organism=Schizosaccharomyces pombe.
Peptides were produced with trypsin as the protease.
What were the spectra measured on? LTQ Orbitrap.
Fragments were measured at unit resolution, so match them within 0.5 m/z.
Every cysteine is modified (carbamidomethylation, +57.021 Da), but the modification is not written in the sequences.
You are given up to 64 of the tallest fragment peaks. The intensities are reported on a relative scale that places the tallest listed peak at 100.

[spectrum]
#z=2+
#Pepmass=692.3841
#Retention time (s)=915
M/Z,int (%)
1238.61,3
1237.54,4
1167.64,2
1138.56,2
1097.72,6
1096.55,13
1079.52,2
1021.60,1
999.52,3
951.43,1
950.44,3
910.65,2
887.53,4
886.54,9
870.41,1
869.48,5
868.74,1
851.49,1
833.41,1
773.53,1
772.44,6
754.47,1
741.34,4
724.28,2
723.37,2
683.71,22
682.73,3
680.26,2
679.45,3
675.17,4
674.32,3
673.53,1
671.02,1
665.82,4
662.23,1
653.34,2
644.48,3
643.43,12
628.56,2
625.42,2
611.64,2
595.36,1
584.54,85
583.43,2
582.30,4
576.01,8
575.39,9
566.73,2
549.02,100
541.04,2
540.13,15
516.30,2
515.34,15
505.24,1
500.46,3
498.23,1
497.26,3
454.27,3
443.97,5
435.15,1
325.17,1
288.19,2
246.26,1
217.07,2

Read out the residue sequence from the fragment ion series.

The precursor appears at m/z 692.3841 with charge 2+; its neutral mass is 1382.754 Da.

The y-ion series, read from the C-terminus, with a start of 19.018 (water plus a proton):
y? 515.34: +496.32 = a stretch of undetermined residues
y? 643.43: +128.09 = K/Q
y? 772.44: +129.01 = E
y? 886.54: +114.10 = N
y? 999.52: +112.98 = L/I
y? 1096.55: +97.03 = P
y? 1167.64: +71.09 = A
Remainder from the last y ion to MH+: 216.12 = a gap (could be D + T, or E + S, in either order)

b series (read from the N-terminus; start 1.007, a proton):
b2 217.07: +216.06 = a gap (could be D + T, or E + S, in either order)
b? 741.34: +524.27 = a stretch of undetermined residues
b? 1138.56: +397.22 = a stretch of undetermined residues
b? 1237.54: +98.98 = V
Final b -> MH+ less water: 128.21 = K/Q

Across the two ladders, b 1138.56 to the complement of y 515.34: 269.13 = a gap (could be L/I + R, in either order)

Result: <216.06>APLNE(K/Q)<269.13>V(K/Q), incomplete where a mass is shown. L stands for leucine or isoleucine, which have the same mass.

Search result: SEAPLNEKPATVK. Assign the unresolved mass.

SE accounts for the 216.06 gap (calc. 216.075).
PAT accounts for the 269.13 gap (calc. 269.138).
Calculated mass 1382.741 Da; observed 1382.754 Da.

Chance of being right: 99%
Peaks accounted for: 217.07 b2+; 443.97 y8++; 497.26 y5-H2O+; 500.46 y9++; 515.34 y5+; 516.30 y5+ isotope; 549.02 y10++; 575.39 y11-H2O++; 584.54 y11++; 643.43 y6+; 644.48 y6+ isotope; 683.71 p-H2O++; 724.28 b7-NH3+; 741.34 b7+; 772.44 y7+; 773.53 y7+ isotope; 886.54 y8+; 887.53 y8+ isotope; 999.52 y9+; 1096.55 y10+; 1097.72 y10+ isotope; 1138.56 b11+; 1167.64 y11+; 1237.54 b12+; 1238.61 b12+ isotope